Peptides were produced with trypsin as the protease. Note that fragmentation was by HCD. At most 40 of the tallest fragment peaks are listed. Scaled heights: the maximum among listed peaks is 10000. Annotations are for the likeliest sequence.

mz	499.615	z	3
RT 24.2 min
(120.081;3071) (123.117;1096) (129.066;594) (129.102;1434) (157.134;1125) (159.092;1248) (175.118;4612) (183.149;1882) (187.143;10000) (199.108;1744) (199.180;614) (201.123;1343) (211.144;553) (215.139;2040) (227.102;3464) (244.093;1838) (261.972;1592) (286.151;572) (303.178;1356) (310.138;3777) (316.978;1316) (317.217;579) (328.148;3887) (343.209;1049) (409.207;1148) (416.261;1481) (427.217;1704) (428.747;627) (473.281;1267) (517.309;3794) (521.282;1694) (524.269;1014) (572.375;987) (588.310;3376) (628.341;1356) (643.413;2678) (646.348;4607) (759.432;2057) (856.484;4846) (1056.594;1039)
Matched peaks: 175.12 (y1 +R), 303.18 (y2 +Q), 416.26 (y3 +L), 517.31 (y4 +T), 646.35 (y5 +E), 759.43 (y6 +L), 856.48 (y7 +P), 428.75 (y7++), 1056.59 (y9 +TV), 215.14 (b2 +TL), 286.15 (y2-NH3), 628.34 (y5-H2O), 524.27 (b5-H2O), 187.14 (a2), 183.15 (internal-LP-CO), 199.11 (internal-PE-CO), 201.12 (internal-TV), 211.14 (internal-LP), 227.10 (internal-PE), 310.14 (internal-PET-H2O), 328.15 (internal-PET), 427.22 (internal-PETV)
Peptide: TLPETVPLETLQR - 0.99
Modified residues: none
Formula: C66H113N17O22
Monoisotopic mass: 1495.8246 Da
Share of listed intensity explained: 68%
Backbone bonds with an ion: 9 of 12
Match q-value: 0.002
Observed mass: 1495.823 Da
Order taken from the database: T1-L2, P3-E4, T5-V6